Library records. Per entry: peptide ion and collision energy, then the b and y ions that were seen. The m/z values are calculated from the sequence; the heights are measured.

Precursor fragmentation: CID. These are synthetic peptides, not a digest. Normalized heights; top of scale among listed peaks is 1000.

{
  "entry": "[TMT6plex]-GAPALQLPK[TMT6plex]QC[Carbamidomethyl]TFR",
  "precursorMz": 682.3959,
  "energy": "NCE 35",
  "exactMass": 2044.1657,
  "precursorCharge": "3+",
  "peakList": [
  {"mz": 287.192, "intensity": 140, "ion": "b(1)"},
  {"mz": 292.136, "intensity": 10, "ion": "y(4)^2+"},
  {"mz": 322.187, "intensity": 40, "ion": "y(2)"},
  {"mz": 358.229, "intensity": 290, "ion": "b(2)"},
  {"mz": 423.235, "intensity": 40, "ion": "y(3)"},
  {"mz": 455.282, "intensity": 60, "ion": "b(3)"},
  {"mz": 526.319, "intensity": 700, "ion": "b(4)"},
  {"mz": 534.795, "intensity": 20, "ion": "y(6)^2+"},
  {"mz": 583.266, "intensity": 550, "ion": "y(4)"},
  {"mz": 639.403, "intensity": 580, "ion": "b(5)"},
  {"mz": 667.932, "intensity": 520, "ion": "b(9)^2+"},
  {"mz": 703.892, "intensity": 100, "ion": "y(9)^2+"},
  {"mz": 711.324, "intensity": 90, "ion": "y(5)"},
  {"mz": 731.961, "intensity": 100, "ion": "b(10)^2+"},
  {"mz": 760.434, "intensity": 60, "ion": "y(10)^2+"},
  {"mz": 767.461, "intensity": 610, "ion": "b(6)"},
  {"mz": 795.953, "intensity": 40, "ion": "y(11)^2+"},
  {"mz": 811.976, "intensity": 110, "ion": "b(11)^2+"},
  {"mz": 844.479, "intensity": 1000, "ion": "y(12)^2+"},
  {"mz": 862.500, "intensity": 160, "ion": "b(12)^2+"},
  {"mz": 879.998, "intensity": 60, "ion": "y(13)^2+"},
  {"mz": 880.545, "intensity": 380, "ion": "b(7)"},
  {"mz": 936.034, "intensity": 310, "ion": "b(13)^2+"},
  {"mz": 977.598, "intensity": 10, "ion": "b(8)"},
  {"mz": 1068.582, "intensity": 30, "ion": "y(6)"},
  {"mz": 1165.635, "intensity": 520, "ion": "y(7)"},
  {"mz": 1278.719, "intensity": 100, "ion": "y(8)"},
  {"mz": 1406.778, "intensity": 40, "ion": "y(9)"}
]
}

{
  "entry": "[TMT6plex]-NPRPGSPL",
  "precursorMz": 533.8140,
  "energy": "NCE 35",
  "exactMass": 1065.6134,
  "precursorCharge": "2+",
  "peakList": [
  {"mz": 229.155, "intensity": 570, "ion": "y(2)"},
  {"mz": 316.187, "intensity": 260, "ion": "y(3)"},
  {"mz": 344.213, "intensity": 750, "ion": "b(1)"},
  {"mz": 347.714, "intensity": 20, "ion": "b(4)^2+"},
  {"mz": 362.211, "intensity": 30, "ion": "y(7)^2+"},
  {"mz": 376.224, "intensity": 110, "ion": "b(5)^2+"},
  {"mz": 419.740, "intensity": 530, "ion": "b(6)^2+"},
  {"mz": 441.266, "intensity": 30, "ion": "b(2)"},
  {"mz": 468.267, "intensity": 390, "ion": "b(7)^2+"},
  {"mz": 470.261, "intensity": 320, "ion": "y(5)"},
  {"mz": 597.367, "intensity": 270, "ion": "b(3)"},
  {"mz": 626.362, "intensity": 20, "ion": "y(6)"},
  {"mz": 723.415, "intensity": 1000, "ion": "y(7)"},
  {"mz": 751.441, "intensity": 20, "ion": "b(5)"},
  {"mz": 838.473, "intensity": 160, "ion": "b(6)"}
]
}

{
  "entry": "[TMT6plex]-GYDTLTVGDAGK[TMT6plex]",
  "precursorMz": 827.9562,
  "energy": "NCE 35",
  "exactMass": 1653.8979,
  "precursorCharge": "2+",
  "peakList": [
  {"mz": 287.192, "intensity": 60, "ion": "b(1)"},
  {"mz": 376.276, "intensity": 70, "ion": "y(1)"},
  {"mz": 433.297, "intensity": 80, "ion": "y(2)"},
  {"mz": 450.255, "intensity": 90, "ion": "b(2)"},
  {"mz": 504.334, "intensity": 1000, "ion": "y(3)"},
  {"mz": 565.282, "intensity": 1000, "ion": "b(3)"},
  {"mz": 619.361, "intensity": 110, "ion": "y(4)"},
  {"mz": 666.330, "intensity": 200, "ion": "b(4)"},
  {"mz": 676.383, "intensity": 450, "ion": "y(5)"},
  {"mz": 775.451, "intensity": 190, "ion": "y(6)"},
  {"mz": 779.414, "intensity": 300, "ion": "b(5)"},
  {"mz": 876.499, "intensity": 280, "ion": "y(7)"},
  {"mz": 880.461, "intensity": 150, "ion": "b(6)"},
  {"mz": 979.530, "intensity": 240, "ion": "b(7)"},
  {"mz": 989.583, "intensity": 130, "ion": "y(8)"},
  {"mz": 1036.551, "intensity": 90, "ion": "b(8)"},
  {"mz": 1090.631, "intensity": 700, "ion": "y(9)"},
  {"mz": 1151.578, "intensity": 710, "ion": "b(9)"},
  {"mz": 1205.657, "intensity": 80, "ion": "y(10)"},
  {"mz": 1222.615, "intensity": 80, "ion": "b(10)"},
  {"mz": 1279.637, "intensity": 20, "ion": "b(11)"},
  {"mz": 1368.721, "intensity": 20, "ion": "y(11)"}
]
}

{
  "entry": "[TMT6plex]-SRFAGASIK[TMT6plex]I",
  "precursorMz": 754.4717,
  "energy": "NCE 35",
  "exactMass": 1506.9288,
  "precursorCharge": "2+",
  "peakList": [
  {"mz": 317.202, "intensity": 20, "ion": "b(1)"},
  {"mz": 453.753, "intensity": 10, "ion": "b(7)^2+"},
  {"mz": 473.303, "intensity": 140, "ion": "b(2)"},
  {"mz": 489.360, "intensity": 290, "ion": "y(2)"},
  {"mz": 510.295, "intensity": 200, "ion": "b(8)^2+"},
  {"mz": 596.374, "intensity": 70, "ion": "y(9)^2+"},
  {"mz": 602.444, "intensity": 110, "ion": "y(3)"},
  {"mz": 620.372, "intensity": 60, "ion": "b(3)"},
  {"mz": 688.924, "intensity": 1000, "ion": "b(9)^2+"},
  {"mz": 689.476, "intensity": 890, "ion": "y(4)"},
  {"mz": 691.409, "intensity": 50, "ion": "b(4)"},
  {"mz": 748.430, "intensity": 20, "ion": "b(5)"},
  {"mz": 760.513, "intensity": 30, "ion": "y(5)"},
  {"mz": 817.534, "intensity": 140, "ion": "y(6)"},
  {"mz": 819.467, "intensity": 70, "ion": "b(6)"},
  {"mz": 888.572, "intensity": 200, "ion": "y(7)"},
  {"mz": 906.500, "intensity": 70, "ion": "b(7)"},
  {"mz": 1019.584, "intensity": 160, "ion": "b(8)"},
  {"mz": 1035.640, "intensity": 320, "ion": "y(8)"},
  {"mz": 1191.741, "intensity": 20, "ion": "y(9)"}
]
}

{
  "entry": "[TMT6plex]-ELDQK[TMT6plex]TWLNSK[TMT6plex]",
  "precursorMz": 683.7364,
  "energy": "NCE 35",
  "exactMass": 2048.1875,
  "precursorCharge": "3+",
  "peakList": [
  {"mz": 359.213, "intensity": 60, "ion": "b(1)"},
  {"mz": 376.276, "intensity": 40, "ion": "y(1)"},
  {"mz": 463.308, "intensity": 80, "ion": "y(2)"},
  {"mz": 472.297, "intensity": 40, "ion": "b(2)"},
  {"mz": 489.285, "intensity": 10, "ion": "y(6)^2+"},
  {"mz": 536.824, "intensity": 110, "ion": "b(5)^2+"},
  {"mz": 577.351, "intensity": 220, "ion": "y(3)"},
  {"mz": 587.324, "intensity": 860, "ion": "b(3)"},
  {"mz": 667.913, "intensity": 50, "ion": "y(7)^2+"},
  {"mz": 690.435, "intensity": 130, "ion": "y(4)"},
  {"mz": 715.382, "intensity": 40, "ion": "b(4)"},
  {"mz": 731.943, "intensity": 1000, "ion": "y(8)^2+"},
  {"mz": 736.929, "intensity": 210, "ion": "b(8)^2+"},
  {"mz": 789.456, "intensity": 50, "ion": "y(9)^2+"},
  {"mz": 793.951, "intensity": 140, "ion": "b(9)^2+"},
  {"mz": 837.467, "intensity": 40, "ion": "b(10)^2+"},
  {"mz": 845.998, "intensity": 200, "ion": "y(10)^2+"},
  {"mz": 876.514, "intensity": 90, "ion": "y(5)"},
  {"mz": 977.562, "intensity": 70, "ion": "y(6)"}
]
}

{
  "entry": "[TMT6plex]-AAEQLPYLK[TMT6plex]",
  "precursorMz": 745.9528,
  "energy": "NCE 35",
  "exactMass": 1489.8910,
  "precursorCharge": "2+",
  "peakList": [
  {"mz": 301.207, "intensity": 110, "ion": "b(1)"},
  {"mz": 372.244, "intensity": 130, "ion": "b(2)"},
  {"mz": 375.242, "intensity": 20, "ion": "y(4)^2+"},
  {"mz": 376.276, "intensity": 300, "ion": "y(1)"},
  {"mz": 489.360, "intensity": 220, "ion": "y(2)"},
  {"mz": 501.287, "intensity": 330, "ion": "b(3)"},
  {"mz": 629.346, "intensity": 1000, "ion": "b(4)"},
  {"mz": 652.423, "intensity": 100, "ion": "y(3)"},
  {"mz": 749.476, "intensity": 110, "ion": "y(4)"},
  {"mz": 839.482, "intensity": 20, "ion": "b(6)"},
  {"mz": 862.560, "intensity": 210, "ion": "y(5)"},
  {"mz": 990.619, "intensity": 150, "ion": "y(6)"},
  {"mz": 1002.546, "intensity": 90, "ion": "b(7)"},
  {"mz": 1115.630, "intensity": 110, "ion": "b(8)"},
  {"mz": 1119.661, "intensity": 80, "ion": "y(7)"},
  {"mz": 1190.698, "intensity": 110, "ion": "y(8)"}
]
}

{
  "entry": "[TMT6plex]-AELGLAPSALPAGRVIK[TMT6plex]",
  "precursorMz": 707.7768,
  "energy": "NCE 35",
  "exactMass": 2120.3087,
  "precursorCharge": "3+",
  "peakList": [
  {"mz": 301.207, "intensity": 103, "ion": "b(1)"},
  {"mz": 376.276, "intensity": 231, "ion": "y(1)"},
  {"mz": 430.250, "intensity": 423, "ion": "b(2)"},
  {"mz": 436.798, "intensity": 64, "ion": "y(6)^2+"},
  {"mz": 485.324, "intensity": 269, "ion": "y(7)^2+"},
  {"mz": 489.360, "intensity": 167, "ion": "y(2)"},
  {"mz": 541.866, "intensity": 64, "ion": "y(8)^2+"},
  {"mz": 543.334, "intensity": 244, "ion": "b(3)"},
  {"mz": 577.385, "intensity": 77, "ion": "y(9)^2+"},
  {"mz": 588.428, "intensity": 167, "ion": "y(3)"},
  {"mz": 600.355, "intensity": 346, "ion": "b(4)"},
  {"mz": 620.901, "intensity": 103, "ion": "y(10)^2+"},
  {"mz": 669.427, "intensity": 910, "ion": "y(11)^2+"},
  {"mz": 713.440, "intensity": 321, "ion": "b(5)"},
  {"mz": 761.488, "intensity": 218, "ion": "y(13)^2+"},
  {"mz": 767.451, "intensity": 141, "ion": "b(14)^2+"},
  {"mz": 784.477, "intensity": 1000, "ion": "b(6)"},
  {"mz": 789.998, "intensity": 872, "ion": "y(14)^2+"},
  {"mz": 801.551, "intensity": 26, "ion": "y(5)"},
  {"mz": 816.985, "intensity": 77, "ion": "b(15)^2+"},
  {"mz": 846.540, "intensity": 628, "ion": "y(15)^2+"},
  {"mz": 872.588, "intensity": 179, "ion": "y(6)"},
  {"mz": 873.527, "intensity": 218, "ion": "b(16)^2+"},
  {"mz": 881.529, "intensity": 26, "ion": "b(7)"},
  {"mz": 911.062, "intensity": 410, "ion": "y(16)^2+"},
  {"mz": 968.561, "intensity": 38, "ion": "b(8)"},
  {"mz": 969.641, "intensity": 564, "ion": "y(7)"},
  {"mz": 1039.599, "intensity": 167, "ion": "b(9)"},
  {"mz": 1082.725, "intensity": 38, "ion": "y(8)"},
  {"mz": 1152.683, "intensity": 154, "ion": "b(10)"},
  {"mz": 1153.762, "intensity": 103, "ion": "y(9)"},
  {"mz": 1240.794, "intensity": 26, "ion": "y(10)"},
  {"mz": 1337.847, "intensity": 179, "ion": "y(11)"},
  {"mz": 1408.884, "intensity": 38, "ion": "y(12)"}
]
}

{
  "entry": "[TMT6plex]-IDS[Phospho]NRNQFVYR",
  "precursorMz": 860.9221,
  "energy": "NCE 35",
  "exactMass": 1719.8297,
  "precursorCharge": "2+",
  "peakList": [
  {"mz": 338.182, "intensity": 20, "ion": "y(2)"},
  {"mz": 343.254, "intensity": 60, "ion": "b(1)"},
  {"mz": 413.714, "intensity": 20, "ion": "y(6)^2+"},
  {"mz": 437.251, "intensity": 20, "ion": "y(3)"},
  {"mz": 458.281, "intensity": 1000, "ion": "b(2)"},
  {"mz": 491.764, "intensity": 10, "ion": "y(7)^2+"},
  {"mz": 505.237, "intensity": 20, "ion": "b(6)^2+"},
  {"mz": 548.786, "intensity": 30, "ion": "y(8)^2+"},
  {"mz": 569.266, "intensity": 10, "ion": "b(7)^2+"},
  {"mz": 584.319, "intensity": 100, "ion": "y(4)"},
  {"mz": 625.280, "intensity": 20, "ion": "b(3)"},
  {"mz": 632.285, "intensity": 70, "ion": "y(9)^2+"},
  {"mz": 642.800, "intensity": 80, "ion": "b(8)^2+"},
  {"mz": 689.799, "intensity": 40, "ion": "y(10)^2+"},
  {"mz": 692.335, "intensity": 30, "ion": "b(9)^2+"},
  {"mz": 712.378, "intensity": 50, "ion": "y(5)"},
  {"mz": 739.323, "intensity": 10, "ion": "b(4)"},
  {"mz": 773.866, "intensity": 80, "ion": "b(10)^2+"},
  {"mz": 826.421, "intensity": 110, "ion": "y(6)"},
  {"mz": 895.424, "intensity": 20, "ion": "b(5)"},
  {"mz": 982.522, "intensity": 30, "ion": "y(7)"},
  {"mz": 1009.467, "intensity": 40, "ion": "b(6)"},
  {"mz": 1096.565, "intensity": 110, "ion": "y(8)"},
  {"mz": 1137.525, "intensity": 30, "ion": "b(7)"},
  {"mz": 1263.563, "intensity": 660, "ion": "y(9)"},
  {"mz": 1284.594, "intensity": 10, "ion": "b(8)"},
  {"mz": 1378.590, "intensity": 20, "ion": "y(10)"},
  {"mz": 1383.662, "intensity": 10, "ion": "b(9)"},
  {"mz": 1546.725, "intensity": 40, "ion": "b(10)"}
]
}

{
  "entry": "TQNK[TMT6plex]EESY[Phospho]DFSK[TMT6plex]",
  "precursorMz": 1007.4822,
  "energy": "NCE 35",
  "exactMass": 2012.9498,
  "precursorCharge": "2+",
  "peakList": [
  {"mz": 376.276, "intensity": 100, "ion": "y(1)"},
  {"mz": 463.308, "intensity": 90, "ion": "y(2)"},
  {"mz": 592.757, "intensity": 60, "ion": "y(7)^2+"},
  {"mz": 610.376, "intensity": 460, "ion": "y(3)"},
  {"mz": 657.279, "intensity": 10, "ion": "y(8)^2+"},
  {"mz": 701.414, "intensity": 50, "ion": "b(4)"},
  {"mz": 702.798, "intensity": 40, "ion": "b(9)^2+"},
  {"mz": 725.403, "intensity": 40, "ion": "y(4)"},
  {"mz": 819.848, "intensity": 10, "ion": "b(11)^2+"},
  {"mz": 830.457, "intensity": 130, "ion": "b(5)"},
  {"mz": 835.908, "intensity": 170, "ion": "y(9)^2+"},
  {"mz": 892.929, "intensity": 250, "ion": "y(10)^2+"},
  {"mz": 959.500, "intensity": 1000, "ion": "b(6)"},
  {"mz": 968.433, "intensity": 320, "ion": "y(5)"},
  {"mz": 1046.532, "intensity": 20, "ion": "b(7)"},
  {"mz": 1055.465, "intensity": 90, "ion": "y(6)"},
  {"mz": 1184.507, "intensity": 10, "ion": "y(7)"},
  {"mz": 1289.561, "intensity": 10, "ion": "b(8)"},
  {"mz": 1313.550, "intensity": 20, "ion": "y(8)"},
  {"mz": 1404.588, "intensity": 270, "ion": "b(9)"},
  {"mz": 1551.657, "intensity": 50, "ion": "b(10)"},
  {"mz": 1638.689, "intensity": 30, "ion": "b(11)"},
  {"mz": 1784.851, "intensity": 20, "ion": "y(10)"}
]
}

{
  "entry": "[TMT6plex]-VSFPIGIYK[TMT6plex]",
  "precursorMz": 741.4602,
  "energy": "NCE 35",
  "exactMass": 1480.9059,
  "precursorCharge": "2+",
  "peakList": [
  {"mz": 329.239, "intensity": 190, "ion": "b(1)"},
  {"mz": 376.276, "intensity": 120, "ion": "y(1)"},
  {"mz": 416.271, "intensity": 280, "ion": "b(2)"},
  {"mz": 460.294, "intensity": 10, "ion": "y(6)^2+"},
  {"mz": 533.829, "intensity": 40, "ion": "y(7)^2+"},
  {"mz": 539.339, "intensity": 290, "ion": "y(2)"},
  {"mz": 563.339, "intensity": 440, "ion": "b(3)"},
  {"mz": 652.423, "intensity": 70, "ion": "y(3)"},
  {"mz": 660.392, "intensity": 50, "ion": "b(4)"},
  {"mz": 709.445, "intensity": 300, "ion": "y(4)"},
  {"mz": 773.476, "intensity": 140, "ion": "b(5)"},
  {"mz": 822.529, "intensity": 60, "ion": "y(5)"},
  {"mz": 830.497, "intensity": 100, "ion": "b(6)"},
  {"mz": 919.581, "intensity": 1000, "ion": "y(6)"},
  {"mz": 943.581, "intensity": 150, "ion": "b(7)"},
  {"mz": 1066.650, "intensity": 150, "ion": "y(7)"},
  {"mz": 1106.645, "intensity": 90, "ion": "b(8)"},
  {"mz": 1153.682, "intensity": 390, "ion": "y(8)"}
]
}

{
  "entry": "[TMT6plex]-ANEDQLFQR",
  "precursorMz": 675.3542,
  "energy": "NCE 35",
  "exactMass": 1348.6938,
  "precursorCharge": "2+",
  "peakList": [
  {"mz": 301.207, "intensity": 60, "ion": "b(1)"},
  {"mz": 303.178, "intensity": 20, "ion": "y(2)"},
  {"mz": 415.250, "intensity": 60, "ion": "b(2)"},
  {"mz": 450.246, "intensity": 60, "ion": "y(3)"},
  {"mz": 544.293, "intensity": 130, "ion": "b(3)"},
  {"mz": 563.330, "intensity": 40, "ion": "y(4)"},
  {"mz": 659.320, "intensity": 1000, "ion": "b(4)"},
  {"mz": 691.389, "intensity": 840, "ion": "y(5)"},
  {"mz": 787.378, "intensity": 170, "ion": "b(5)"},
  {"mz": 806.416, "intensity": 120, "ion": "y(6)"},
  {"mz": 900.462, "intensity": 250, "ion": "b(6)"},
  {"mz": 935.458, "intensity": 30, "ion": "y(7)"},
  {"mz": 1047.531, "intensity": 150, "ion": "b(7)"},
  {"mz": 1049.501, "intensity": 110, "ion": "y(8)"},
  {"mz": 1175.589, "intensity": 110, "ion": "b(8)"}
]
}

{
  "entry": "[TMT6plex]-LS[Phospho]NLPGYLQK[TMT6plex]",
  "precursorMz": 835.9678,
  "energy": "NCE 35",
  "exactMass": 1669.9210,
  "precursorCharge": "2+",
  "peakList": [
  {"mz": 343.254, "intensity": 60, "ion": "b(1)"},
  {"mz": 376.276, "intensity": 80, "ion": "y(1)"},
  {"mz": 467.782, "intensity": 10, "ion": "y(6)^2+"},
  {"mz": 504.334, "intensity": 60, "ion": "y(2)"},
  {"mz": 510.253, "intensity": 30, "ion": "b(2)"},
  {"mz": 617.418, "intensity": 80, "ion": "y(3)"},
  {"mz": 624.296, "intensity": 40, "ion": "b(3)"},
  {"mz": 737.380, "intensity": 370, "ion": "b(4)"},
  {"mz": 780.482, "intensity": 50, "ion": "y(4)"},
  {"mz": 934.556, "intensity": 1000, "ion": "y(6)"},
  {"mz": 1047.640, "intensity": 130, "ion": "y(7)"},
  {"mz": 1054.517, "intensity": 30, "ion": "b(7)"},
  {"mz": 1161.683, "intensity": 220, "ion": "y(8)"},
  {"mz": 1167.601, "intensity": 40, "ion": "b(8)"},
  {"mz": 1295.660, "intensity": 40, "ion": "b(9)"},
  {"mz": 1328.681, "intensity": 20, "ion": "y(9)"}
]
}